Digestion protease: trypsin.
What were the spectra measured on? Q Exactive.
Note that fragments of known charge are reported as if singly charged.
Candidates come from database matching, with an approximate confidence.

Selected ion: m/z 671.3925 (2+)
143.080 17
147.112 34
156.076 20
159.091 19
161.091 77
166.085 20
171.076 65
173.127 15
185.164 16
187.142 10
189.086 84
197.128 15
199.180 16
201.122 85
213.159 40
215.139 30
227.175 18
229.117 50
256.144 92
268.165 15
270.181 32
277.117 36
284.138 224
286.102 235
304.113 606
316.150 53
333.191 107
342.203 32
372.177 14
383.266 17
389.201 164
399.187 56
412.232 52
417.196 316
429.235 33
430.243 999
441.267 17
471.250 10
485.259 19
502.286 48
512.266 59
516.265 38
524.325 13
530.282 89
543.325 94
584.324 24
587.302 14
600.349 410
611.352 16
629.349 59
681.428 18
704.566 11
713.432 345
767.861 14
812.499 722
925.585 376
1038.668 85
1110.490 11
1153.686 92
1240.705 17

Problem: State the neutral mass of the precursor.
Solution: With 1.00728 as the proton mass, (m/z − 1.00728) × 2 = 1340.770 Da.

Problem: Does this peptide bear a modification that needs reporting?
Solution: No, there is none to report.

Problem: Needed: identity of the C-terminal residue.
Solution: Lysine (K).

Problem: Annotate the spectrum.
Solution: 147.112 = y1+, 333.191 = y2+, 430.243 = y3+, 543.325 = y4+, 600.349 = y5+, 713.432 = y6+, 812.499 = y7+, 925.585 = y8+, 1038.668 = y9+, 1153.686 = y10+, 189.086 = b2+, 304.113 = b3+, 417.196 = b4+, 530.282 = b5+, 629.349 = b6+, 412.232 = y3-H2O+, 171.076 = b2-H2O+, 286.102 = b3-H2O+, 399.187 = b4-H2O+, 512.266 = b5-H2O+, 161.091 = a2+, 389.201 = a4+, 502.286 = a5+, 185.164 = internal IV-CO, 199.180 = internal LI-CO, 201.122 = internal DL-CO, 213.159 = internal IV, 227.175 = internal LI, 229.117 = internal DL, 256.144 = internal PW-CO, 268.165 = internal GLP, 270.181 = internal VLG, 284.138 = internal PW, 316.150 = internal SDL, 342.203 = internal DLI, 383.266 = internal IVLG, 429.235 = internal SDLI, 441.267 = internal DLIV, 159.091 = imm W

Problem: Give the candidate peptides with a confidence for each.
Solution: {"TSDLIVLGLPWK": "99%"}